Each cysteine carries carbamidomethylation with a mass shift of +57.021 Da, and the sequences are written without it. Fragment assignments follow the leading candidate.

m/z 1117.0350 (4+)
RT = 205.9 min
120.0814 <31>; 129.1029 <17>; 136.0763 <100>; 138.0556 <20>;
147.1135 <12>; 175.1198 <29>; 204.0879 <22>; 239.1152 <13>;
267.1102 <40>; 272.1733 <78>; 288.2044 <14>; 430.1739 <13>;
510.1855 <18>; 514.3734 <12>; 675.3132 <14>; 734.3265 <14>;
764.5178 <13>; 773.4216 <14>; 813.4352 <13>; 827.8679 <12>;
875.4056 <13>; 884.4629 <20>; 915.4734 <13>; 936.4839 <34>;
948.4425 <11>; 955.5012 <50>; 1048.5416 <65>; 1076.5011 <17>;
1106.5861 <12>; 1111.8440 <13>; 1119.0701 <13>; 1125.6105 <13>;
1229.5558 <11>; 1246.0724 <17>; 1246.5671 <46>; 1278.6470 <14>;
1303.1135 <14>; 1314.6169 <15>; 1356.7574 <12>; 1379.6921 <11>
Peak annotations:
  175.12 y1
  288.20 y2
  514.37 y4
  764.52 y6
  267.11 b2
  430.17 b3
  734.33 b12²⁺
  675.31 b16³⁺
  239.12 a2
  136.08 imm. Y
Plausible peptides: {"HEYLAESEELEHWIQEQYAAASSEDYGQDYEHLLILR": 0.90}
Theoretical neutral mass: 4464.0459 Da; Mass error: +14.6 ppm; Matched intensity: 29%; Bond coverage: 8 of 36; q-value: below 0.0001; Precursor neutral mass: 4464.111 Da; Order not shown by the fragments: H1-E2, L4-H12, W13-E16, Q17-E31, H32-L33

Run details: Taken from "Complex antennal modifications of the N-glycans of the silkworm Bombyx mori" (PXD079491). The sample under study is from Bombyx mori. Sample conditions: extract: HILIC glycopeptide enrichment, trypsin in-solution digest. Enzymatic digestion was performed using trypsin. The spectra come from Q Exactive HF, and fragmentation was by HCD.